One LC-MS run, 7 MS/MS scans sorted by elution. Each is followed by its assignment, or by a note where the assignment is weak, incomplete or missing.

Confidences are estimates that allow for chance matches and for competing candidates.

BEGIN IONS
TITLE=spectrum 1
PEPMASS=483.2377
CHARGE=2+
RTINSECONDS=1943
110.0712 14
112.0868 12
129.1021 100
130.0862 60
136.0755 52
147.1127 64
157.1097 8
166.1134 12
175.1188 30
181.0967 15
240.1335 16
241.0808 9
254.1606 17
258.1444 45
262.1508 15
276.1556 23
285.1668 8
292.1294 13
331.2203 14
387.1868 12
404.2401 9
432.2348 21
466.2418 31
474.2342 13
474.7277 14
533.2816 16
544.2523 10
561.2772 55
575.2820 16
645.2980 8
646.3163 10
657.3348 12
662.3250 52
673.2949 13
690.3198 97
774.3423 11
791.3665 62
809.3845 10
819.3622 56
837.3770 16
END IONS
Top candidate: RQFEEEK, probability 99%
Source protein: Septin-7 (Septin7, O55131) | Neutral mass: 964.461 Da
Identified fragments: 147.1127 (y1) | 276.1556 (y2) | 285.1668 (b2) | 432.2348 (b3) | 561.2772 (b4) | 690.3198 (b5) | 819.3622 (b6) | 129.1021 (y1-H2O) | 130.0862 (y1-NH3) | 258.1444 (y2-H2O) | 387.1868 (y3-H2O) | 544.2523 (b4-NH3) | 673.2949 (b5-NH3) | 404.2401 (a3) | 533.2816 (a4) | 662.3250 (a5) | 791.3665 (a6) | 474.2342 (prec-H2O^2) | 474.7277 (prec-NH3^2) | 112.0868 (Imm-R-NH3)

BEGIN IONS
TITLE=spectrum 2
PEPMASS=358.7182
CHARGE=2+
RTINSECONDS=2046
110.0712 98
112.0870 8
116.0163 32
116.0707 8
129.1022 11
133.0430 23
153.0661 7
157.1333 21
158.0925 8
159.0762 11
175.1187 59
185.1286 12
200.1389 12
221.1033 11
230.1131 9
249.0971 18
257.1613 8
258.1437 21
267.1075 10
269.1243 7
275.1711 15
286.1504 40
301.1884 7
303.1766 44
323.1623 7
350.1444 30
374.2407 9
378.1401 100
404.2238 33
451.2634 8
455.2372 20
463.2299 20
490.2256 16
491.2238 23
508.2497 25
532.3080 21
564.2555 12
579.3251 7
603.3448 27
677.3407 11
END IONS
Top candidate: IASAVQK, probability 90%
Source protein: Laminin subunit gamma-1 (Lamc1, P02468) | Neutral mass: 715.422 Da
Identified fragments: 275.1711 (y2) | 374.2407 (y3) | 532.3080 (y5) | 603.3448 (y6) | 185.1286 (b2) | 129.1022 (y1-H2O) | 257.1613 (y2-H2O) | 258.1437 (y2-NH3) | 157.1333 (a2)

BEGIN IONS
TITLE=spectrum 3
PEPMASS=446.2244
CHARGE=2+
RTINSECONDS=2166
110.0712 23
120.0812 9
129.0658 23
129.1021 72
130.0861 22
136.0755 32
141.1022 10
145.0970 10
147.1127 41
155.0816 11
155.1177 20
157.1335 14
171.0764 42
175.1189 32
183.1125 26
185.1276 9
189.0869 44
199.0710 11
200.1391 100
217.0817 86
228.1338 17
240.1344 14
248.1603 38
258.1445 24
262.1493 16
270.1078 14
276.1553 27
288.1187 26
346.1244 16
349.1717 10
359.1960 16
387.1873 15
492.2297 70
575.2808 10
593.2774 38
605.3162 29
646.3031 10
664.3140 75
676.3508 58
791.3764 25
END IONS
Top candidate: NLASEETK, probability 98%
Source protein: Structural maintenance of chromosomes protein 2 (Smc2, Q8CG48) | Neutral mass: 890.434 Da
Identified fragments: 147.1127 (y1) | 248.1603 (y2) | 593.2774 (y5) | 664.3140 (y6) | 228.1338 (b2) | 129.1021 (y1-H2O) | 130.0861 (y1-NH3) | 359.1960 (y3-H2O) | 646.3031 (y6-H2O) | 200.1391 (a2) | 270.1078 (ASE-H2O internal) | 288.1187 (ASE internal) | 346.1244 (SEE internal)

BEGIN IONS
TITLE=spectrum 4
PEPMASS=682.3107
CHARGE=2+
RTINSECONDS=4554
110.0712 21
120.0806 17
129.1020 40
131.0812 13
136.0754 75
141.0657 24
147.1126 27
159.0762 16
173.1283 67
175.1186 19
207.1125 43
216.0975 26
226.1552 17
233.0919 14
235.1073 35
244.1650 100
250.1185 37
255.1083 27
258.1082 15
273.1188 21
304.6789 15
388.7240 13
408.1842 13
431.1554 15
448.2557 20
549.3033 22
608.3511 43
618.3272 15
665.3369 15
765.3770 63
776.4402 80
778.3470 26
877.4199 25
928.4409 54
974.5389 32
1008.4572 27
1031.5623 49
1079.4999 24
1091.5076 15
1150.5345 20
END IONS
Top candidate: GTNYYSETGFPK, probability 99%
Source protein: Tetraspanin-6 (Tspan6, O70401) | Neutral mass: 1362.607 Da
Identified fragments: 147.1126 (y1) | 244.1650 (y2) | 448.2557 (y4) | 549.3033 (y5) | 765.3770 (y7) | 928.4409 (y8) | 1091.5076 (y9) | 159.0762 (b2) | 273.1188 (b3) | 129.1020 (y1-H2O) | 226.1552 (y2-H2O) | 141.0657 (b2-H2O) | 255.1083 (b3-H2O) | 131.0812 (a2) | 120.0806 (Imm-F) | 136.0754 (Imm-Y)

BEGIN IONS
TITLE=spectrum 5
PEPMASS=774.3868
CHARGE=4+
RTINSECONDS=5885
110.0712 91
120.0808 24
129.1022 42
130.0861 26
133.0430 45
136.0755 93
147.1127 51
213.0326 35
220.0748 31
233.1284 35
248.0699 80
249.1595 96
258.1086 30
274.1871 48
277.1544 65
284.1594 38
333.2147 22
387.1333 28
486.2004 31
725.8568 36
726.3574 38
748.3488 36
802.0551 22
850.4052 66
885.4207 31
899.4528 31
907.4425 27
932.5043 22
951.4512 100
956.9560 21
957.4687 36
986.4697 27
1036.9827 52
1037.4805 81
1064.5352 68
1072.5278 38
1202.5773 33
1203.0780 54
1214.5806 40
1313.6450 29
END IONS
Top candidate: IYISTLPYTQNIQIC(cam)HIEGSQHHVDK, probability 60%
Neutral mass: 3093.518 Da
Identified fragments: 147.1127 (y1) | 907.4425 (y8) | 1072.5278 (y18^2) | 1202.5773 (y20^2) | 802.0551 (y20^3) | 277.1544 (b2) | 129.1022 (y1-H2O) | 130.0861 (y1-NH3) | 249.1595 (a2) | 110.0712 (Imm-H) | 133.0430 (Imm-C(cam)) | 136.0755 (Imm-Y) | 1203.0780 (y20^2 M+1)
Likely also present: SC(cam)C(cam)DYALHVDITHWNDSVK, charge 3, m/z 774.01; its peaks: 248.0699 (b2) | 333.2147 (y3) | 885.4207 (y7) | 986.4697 (y8) | 1214.5806 (y10) | 1313.6450 (y11)

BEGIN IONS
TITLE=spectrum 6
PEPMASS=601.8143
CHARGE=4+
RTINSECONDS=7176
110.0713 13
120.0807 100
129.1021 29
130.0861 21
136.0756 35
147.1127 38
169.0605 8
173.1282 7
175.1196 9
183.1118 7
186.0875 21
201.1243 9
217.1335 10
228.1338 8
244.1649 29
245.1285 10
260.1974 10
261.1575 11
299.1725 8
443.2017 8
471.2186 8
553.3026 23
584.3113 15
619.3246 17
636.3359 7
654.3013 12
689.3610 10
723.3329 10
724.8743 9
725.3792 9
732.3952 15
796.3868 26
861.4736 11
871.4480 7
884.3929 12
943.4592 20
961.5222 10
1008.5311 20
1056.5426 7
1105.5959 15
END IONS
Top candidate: GQILSSAADIAAAVQHATAC(cam)HLAK, probability 90%
Neutral mass: 2403.228 Da
Identified fragments: 147.1127 (y1) | 871.4480 (y8) | 689.3610 (y13^2) | 724.8743 (y14^2) | 186.0875 (b2) | 299.1725 (b3) | 129.1021 (y1-H2O) | 130.0861 (y1-NH3) | 201.1243 (y2-NH3) | 169.0605 (b2-NH3) | 110.0713 (Imm-H) | 725.3792 (y14^2 M+1)

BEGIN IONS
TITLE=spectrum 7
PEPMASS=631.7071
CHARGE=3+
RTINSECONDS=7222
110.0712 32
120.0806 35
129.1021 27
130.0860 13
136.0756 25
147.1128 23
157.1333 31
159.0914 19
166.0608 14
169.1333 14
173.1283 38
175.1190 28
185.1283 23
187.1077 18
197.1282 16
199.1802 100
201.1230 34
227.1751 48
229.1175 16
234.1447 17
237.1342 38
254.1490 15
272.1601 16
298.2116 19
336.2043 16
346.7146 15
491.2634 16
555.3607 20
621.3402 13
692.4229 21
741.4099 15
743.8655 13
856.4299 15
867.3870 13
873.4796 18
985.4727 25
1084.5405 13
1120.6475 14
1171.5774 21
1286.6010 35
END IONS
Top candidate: VHVQPVITDLVHGLLPR, probability 90%
Neutral mass: 1892.099 Da
Identified fragments: 175.1190 (y1) | 555.3607 (y5) | 692.4229 (y6) | 346.7146 (y6^2) | 1120.6475 (y10) | 237.1342 (b2) | 336.2043 (b3) | 272.1601 (b5-H2O^2) | 110.0712 (Imm-H)

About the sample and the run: The sample under study is from Mus musculus. Digestion: trypsin. For these measurements the instrument was Orbitrap Exploris 480 and fragmentation was done by HCD.